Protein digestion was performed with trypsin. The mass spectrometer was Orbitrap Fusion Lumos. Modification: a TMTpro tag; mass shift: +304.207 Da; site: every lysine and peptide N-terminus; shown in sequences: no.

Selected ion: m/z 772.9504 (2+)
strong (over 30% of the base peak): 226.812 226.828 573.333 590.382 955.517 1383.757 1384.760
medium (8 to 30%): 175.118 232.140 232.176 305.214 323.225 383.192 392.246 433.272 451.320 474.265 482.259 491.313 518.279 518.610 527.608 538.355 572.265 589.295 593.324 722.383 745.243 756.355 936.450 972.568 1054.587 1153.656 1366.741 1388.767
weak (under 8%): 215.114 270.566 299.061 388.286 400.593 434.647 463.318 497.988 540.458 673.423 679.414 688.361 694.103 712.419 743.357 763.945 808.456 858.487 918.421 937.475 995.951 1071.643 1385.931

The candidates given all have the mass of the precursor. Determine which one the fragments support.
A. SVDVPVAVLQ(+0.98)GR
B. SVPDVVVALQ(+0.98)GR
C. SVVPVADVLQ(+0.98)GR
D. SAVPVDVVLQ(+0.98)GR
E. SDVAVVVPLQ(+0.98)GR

C. In terms of matched b and y ions, the counts are 10 for A, 8 for B, 13 for C, 8 for D and 6 for E.

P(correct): 98%
Annotated peaks:
* 175.12 = y1
* 215.11 = y2-NH3
* 232.14 = y2
* 305.21 = intact tag
* 383.19 = int(PVAD)
* 392.25 = b1
* 463.32 = a2
* 474.27 = y4
* 482.26 = int(PVADV)
* 491.31 = b2
* 573.33 = y5
* 590.38 = b3
* 688.36 = y6
* 763.95 = precursor-H2O++
* 955.52 = y9
* 972.57 = b7
* 1054.59 = y10
* 1071.64 = b8
* 1153.66 = y11